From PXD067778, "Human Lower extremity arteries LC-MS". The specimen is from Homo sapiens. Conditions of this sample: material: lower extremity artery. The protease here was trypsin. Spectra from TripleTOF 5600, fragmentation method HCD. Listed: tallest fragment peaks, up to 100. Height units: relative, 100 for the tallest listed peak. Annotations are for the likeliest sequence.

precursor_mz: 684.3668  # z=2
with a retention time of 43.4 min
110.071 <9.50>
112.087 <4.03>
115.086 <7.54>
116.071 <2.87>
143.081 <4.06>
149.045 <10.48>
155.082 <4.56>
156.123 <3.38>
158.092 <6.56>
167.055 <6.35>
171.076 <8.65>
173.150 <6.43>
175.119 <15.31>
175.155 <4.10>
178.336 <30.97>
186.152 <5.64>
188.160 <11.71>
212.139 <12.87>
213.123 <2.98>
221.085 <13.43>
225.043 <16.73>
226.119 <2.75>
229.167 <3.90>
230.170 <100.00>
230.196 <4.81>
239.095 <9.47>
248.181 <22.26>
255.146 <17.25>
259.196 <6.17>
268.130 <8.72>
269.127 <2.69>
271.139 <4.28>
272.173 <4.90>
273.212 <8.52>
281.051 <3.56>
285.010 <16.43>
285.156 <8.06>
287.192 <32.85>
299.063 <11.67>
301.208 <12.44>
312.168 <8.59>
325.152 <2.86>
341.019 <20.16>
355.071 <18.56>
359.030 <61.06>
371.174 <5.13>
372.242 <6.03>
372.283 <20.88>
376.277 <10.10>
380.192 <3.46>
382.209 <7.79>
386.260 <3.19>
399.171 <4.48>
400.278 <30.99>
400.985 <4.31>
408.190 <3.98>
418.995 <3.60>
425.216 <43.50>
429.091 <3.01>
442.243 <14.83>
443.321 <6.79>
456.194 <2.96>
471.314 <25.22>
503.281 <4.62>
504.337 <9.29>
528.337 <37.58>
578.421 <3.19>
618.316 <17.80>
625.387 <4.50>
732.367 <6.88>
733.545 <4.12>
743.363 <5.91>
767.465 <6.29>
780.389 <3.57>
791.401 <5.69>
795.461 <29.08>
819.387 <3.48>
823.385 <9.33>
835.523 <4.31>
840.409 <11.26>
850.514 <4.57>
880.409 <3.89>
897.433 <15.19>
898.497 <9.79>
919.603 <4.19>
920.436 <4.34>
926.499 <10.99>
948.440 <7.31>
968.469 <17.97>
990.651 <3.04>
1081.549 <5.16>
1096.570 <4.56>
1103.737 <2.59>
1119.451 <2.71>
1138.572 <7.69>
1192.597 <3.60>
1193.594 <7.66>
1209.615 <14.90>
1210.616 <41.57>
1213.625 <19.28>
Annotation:
- 175.119: y1
- 272.173: y2
- 442.243: y4
- 743.363: y7
- 840.409: y8
- 897.433: y9
- 968.469: y10
- 1081.549: y11
- 287.192: b1
- 400.278: b2
- 471.314: b3
- 528.337: b4
- 625.387: b5
- 795.461: b7
- 926.499: b8
- 1096.570: b10
- 158.092: y1-NH3
- 255.146: y2-NH3
- 312.168: y3-NH3
- 425.216: y4-NH3
- 823.385: y8-NH3
- 880.409: y9-NH3
- 259.196: a1
- 372.283: a2
- 443.321: a3
- 767.465: a7
- 226.119: int. AGP
- 268.130: int. GPP(ox)
- 325.152: int. GPP(ox)G
- 399.171: int. PP(ox)GM
- 112.087: R-NH3 immonium
- 230.170: cleaved tag
Sequences that fit:
1. (tmt)-GLAGPP(ox)GMP(ox)GPR, 70%